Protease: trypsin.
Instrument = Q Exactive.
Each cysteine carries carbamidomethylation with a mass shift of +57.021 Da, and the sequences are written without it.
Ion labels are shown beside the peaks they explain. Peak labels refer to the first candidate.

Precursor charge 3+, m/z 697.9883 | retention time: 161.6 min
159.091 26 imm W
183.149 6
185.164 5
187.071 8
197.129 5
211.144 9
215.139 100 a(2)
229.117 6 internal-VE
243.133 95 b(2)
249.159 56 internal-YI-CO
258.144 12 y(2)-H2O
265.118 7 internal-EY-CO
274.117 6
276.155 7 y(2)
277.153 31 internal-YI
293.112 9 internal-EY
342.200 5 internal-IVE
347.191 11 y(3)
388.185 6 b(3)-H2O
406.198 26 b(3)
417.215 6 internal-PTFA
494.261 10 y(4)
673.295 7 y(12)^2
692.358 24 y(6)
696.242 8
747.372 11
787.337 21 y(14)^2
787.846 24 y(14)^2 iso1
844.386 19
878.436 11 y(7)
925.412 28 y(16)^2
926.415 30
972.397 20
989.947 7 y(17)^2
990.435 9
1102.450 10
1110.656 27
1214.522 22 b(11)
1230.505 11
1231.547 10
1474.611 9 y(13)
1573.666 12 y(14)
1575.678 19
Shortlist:
1. IEYIVEDGASDWPTFAEK with a sodium ion in place of a proton (+21.982 Da) (unlocalised)	0.90